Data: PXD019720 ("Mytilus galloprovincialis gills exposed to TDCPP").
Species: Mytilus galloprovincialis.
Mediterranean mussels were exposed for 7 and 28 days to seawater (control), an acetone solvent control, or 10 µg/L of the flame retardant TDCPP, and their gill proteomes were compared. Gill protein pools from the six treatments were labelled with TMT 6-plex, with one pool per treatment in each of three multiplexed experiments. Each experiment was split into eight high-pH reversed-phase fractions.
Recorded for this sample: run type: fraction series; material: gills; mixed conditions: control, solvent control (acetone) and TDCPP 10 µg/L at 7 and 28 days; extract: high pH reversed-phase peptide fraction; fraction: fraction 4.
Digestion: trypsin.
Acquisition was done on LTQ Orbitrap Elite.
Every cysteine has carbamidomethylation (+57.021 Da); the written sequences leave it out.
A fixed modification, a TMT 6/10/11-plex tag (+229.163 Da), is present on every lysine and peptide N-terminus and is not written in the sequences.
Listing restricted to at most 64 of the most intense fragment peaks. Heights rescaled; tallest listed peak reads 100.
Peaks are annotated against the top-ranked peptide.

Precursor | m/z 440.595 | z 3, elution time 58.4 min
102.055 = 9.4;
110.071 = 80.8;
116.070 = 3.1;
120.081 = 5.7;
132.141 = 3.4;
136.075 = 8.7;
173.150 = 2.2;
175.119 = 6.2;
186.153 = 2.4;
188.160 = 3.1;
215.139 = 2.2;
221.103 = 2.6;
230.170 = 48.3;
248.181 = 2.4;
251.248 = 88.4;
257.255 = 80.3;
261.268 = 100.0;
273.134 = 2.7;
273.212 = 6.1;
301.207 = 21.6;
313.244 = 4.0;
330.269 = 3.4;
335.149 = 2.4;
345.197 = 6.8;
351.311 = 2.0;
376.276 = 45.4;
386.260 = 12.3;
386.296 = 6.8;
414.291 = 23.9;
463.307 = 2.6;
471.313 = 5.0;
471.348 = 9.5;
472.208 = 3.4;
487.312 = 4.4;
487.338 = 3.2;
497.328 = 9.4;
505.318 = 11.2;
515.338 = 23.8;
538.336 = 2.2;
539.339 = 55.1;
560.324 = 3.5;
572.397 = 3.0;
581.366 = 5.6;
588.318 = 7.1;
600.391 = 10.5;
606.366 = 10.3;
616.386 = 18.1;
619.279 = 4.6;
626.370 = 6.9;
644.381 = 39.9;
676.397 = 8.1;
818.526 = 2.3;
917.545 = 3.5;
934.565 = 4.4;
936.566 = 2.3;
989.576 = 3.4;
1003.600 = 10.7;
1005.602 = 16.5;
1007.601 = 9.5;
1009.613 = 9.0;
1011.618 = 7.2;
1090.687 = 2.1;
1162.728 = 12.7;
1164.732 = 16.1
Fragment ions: 102.055: immonium E; 110.071: immonium H; 136.075: immonium Y; 230.170: cleaved tag; 273.212: a1; 301.207: b1; 376.276: y1; 386.296: a2; 414.291: b2; 497.328: b3-H2O; 515.338: b3; 539.339: y2; 616.386: a4; 626.370: b4-H2O; 644.381: b4; 676.397: y3
Candidate: AITEHYK
Probability: 99%
Could also be: none in contention
Explained intensity: 44%; Bond coverage: 6 of 6; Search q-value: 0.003; Organism: Mytilus galloprovincialis; Observed mass: 1318.763 Da; Stretches of unproven order: none